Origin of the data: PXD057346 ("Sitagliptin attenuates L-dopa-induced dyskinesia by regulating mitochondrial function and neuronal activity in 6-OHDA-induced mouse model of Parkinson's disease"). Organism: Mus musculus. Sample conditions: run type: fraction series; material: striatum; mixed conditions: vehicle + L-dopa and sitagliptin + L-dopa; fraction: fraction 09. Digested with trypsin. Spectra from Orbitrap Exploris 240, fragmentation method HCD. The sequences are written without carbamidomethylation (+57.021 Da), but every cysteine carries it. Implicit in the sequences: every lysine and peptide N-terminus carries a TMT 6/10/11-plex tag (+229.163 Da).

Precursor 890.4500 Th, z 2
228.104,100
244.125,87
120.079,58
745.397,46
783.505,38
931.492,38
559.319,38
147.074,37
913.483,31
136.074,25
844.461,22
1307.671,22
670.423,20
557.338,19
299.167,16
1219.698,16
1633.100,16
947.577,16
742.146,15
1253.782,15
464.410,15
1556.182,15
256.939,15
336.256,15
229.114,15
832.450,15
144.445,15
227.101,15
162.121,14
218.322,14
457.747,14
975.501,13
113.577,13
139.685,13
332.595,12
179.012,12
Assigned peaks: y1 +Q 147.074 | y2 +P 244.125 | b3 +TID 559.319 | b4 +W 745.397 | b5 +V 844.461 | b6 +S 931.492 | y2-NH3 227.101 | b6-H2O 913.483 | internal ID 229.114 | F immonium 120.079
Best candidate: TIDWVSFVEVMPQ
Chance of being right: 99%
Modified residues: only the fixed ones | Elemental formula: C80[13C]4H127N16[15N]O23S | Calculated monoisotopic mass: 1778.9116 Da | Precursor mass error: -14.7 ppm | Share of listed intensity explained: 43% | Bond coverage: 6 of 12 | Protein: ATP synthase peripheral stalk subunit d, mitochondrial (Atp5pd, Q9DCX2) | Location: 10-22 | Organism: Mus musculus | Cleavage: one end was not made by the enzyme | Order not fixed by the main ion series: T1-D3, F7-M11